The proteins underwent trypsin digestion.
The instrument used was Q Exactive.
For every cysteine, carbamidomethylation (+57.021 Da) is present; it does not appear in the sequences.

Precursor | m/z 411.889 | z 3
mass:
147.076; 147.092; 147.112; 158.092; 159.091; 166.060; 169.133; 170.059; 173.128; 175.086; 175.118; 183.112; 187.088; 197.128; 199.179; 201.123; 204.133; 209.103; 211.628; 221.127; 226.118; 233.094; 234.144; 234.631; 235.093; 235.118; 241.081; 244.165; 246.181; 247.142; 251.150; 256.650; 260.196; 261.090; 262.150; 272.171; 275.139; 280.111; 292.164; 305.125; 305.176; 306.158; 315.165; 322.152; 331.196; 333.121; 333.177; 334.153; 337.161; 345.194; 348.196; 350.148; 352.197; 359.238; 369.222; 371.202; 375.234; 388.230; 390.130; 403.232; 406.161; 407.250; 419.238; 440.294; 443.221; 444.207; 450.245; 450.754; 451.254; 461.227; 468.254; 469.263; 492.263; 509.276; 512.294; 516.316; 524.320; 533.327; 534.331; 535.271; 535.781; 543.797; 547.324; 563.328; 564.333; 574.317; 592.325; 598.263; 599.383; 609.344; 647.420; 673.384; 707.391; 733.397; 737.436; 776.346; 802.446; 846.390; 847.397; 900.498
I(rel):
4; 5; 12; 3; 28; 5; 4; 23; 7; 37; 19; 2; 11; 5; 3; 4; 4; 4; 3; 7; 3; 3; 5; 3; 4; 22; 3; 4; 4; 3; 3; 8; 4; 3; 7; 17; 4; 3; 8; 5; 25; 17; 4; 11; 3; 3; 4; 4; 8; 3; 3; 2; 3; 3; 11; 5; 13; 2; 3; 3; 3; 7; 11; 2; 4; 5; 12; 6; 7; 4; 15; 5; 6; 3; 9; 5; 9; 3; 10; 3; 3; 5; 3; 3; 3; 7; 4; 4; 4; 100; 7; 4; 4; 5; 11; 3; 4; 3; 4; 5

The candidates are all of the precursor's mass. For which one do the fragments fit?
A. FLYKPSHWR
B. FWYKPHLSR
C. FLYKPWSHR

Answer: B

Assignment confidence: 99%
Assignments: 158.092 -> y1-NH3, 159.091 -> imm W, 175.118 -> y1, 256.650 -> y4^2, 262.150 -> y2, 305.176 -> y5^2, 306.158 -> a2, 334.153 -> b2, 369.222 -> y6^2, 375.234 -> y3, 450.754 -> y7^2, 512.294 -> y4, 543.797 -> y8^2, 609.344 -> y5, 737.436 -> y6, 900.498 -> y7
Likely interfering peptide: AHQILVLQEGK (3+, m/z 412.58): 147.112 -> y1, 204.133 -> y2, 209.103 -> b2, 333.177 -> y3, 337.161 -> b3, 450.245 -> b4, 563.328 -> b5, 574.317 -> y5, 673.384 -> y6